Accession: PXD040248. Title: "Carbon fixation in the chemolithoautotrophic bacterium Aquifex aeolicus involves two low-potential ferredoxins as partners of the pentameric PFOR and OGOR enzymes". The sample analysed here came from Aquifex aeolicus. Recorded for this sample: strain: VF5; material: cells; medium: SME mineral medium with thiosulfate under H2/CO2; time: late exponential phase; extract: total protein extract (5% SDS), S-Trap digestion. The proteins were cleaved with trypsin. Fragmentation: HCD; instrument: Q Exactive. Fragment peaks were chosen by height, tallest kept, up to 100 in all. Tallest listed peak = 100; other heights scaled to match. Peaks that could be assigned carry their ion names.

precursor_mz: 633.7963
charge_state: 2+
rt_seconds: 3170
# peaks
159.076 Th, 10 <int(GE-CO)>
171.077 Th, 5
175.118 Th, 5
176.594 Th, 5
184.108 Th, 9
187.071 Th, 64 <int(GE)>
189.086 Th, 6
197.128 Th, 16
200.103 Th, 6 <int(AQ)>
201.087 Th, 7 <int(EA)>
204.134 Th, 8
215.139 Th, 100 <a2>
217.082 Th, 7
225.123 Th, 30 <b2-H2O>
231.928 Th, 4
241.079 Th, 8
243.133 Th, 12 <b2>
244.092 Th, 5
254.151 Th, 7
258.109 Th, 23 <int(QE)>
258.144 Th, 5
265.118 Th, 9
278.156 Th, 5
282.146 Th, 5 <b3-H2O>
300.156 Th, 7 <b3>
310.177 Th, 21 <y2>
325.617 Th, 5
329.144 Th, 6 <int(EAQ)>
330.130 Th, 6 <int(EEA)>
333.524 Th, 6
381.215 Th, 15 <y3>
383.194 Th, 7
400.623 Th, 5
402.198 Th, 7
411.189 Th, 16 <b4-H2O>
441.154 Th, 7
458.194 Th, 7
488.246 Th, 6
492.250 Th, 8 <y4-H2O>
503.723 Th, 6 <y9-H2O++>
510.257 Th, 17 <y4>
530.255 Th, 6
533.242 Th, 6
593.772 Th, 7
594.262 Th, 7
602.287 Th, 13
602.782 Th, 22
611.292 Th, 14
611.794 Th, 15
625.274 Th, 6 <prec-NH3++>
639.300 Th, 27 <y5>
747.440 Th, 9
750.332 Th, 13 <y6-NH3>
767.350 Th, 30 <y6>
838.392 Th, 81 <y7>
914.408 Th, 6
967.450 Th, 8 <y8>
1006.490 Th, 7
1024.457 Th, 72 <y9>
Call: ELGEAQEEAYK - 0.99
Mods: none
Error: +0.4 ppm
Explained intensity: 69%
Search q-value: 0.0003
Source protein: Thermococcal nuclease homolog (nucI, O66926)
Neutral mass: 1265.578 Da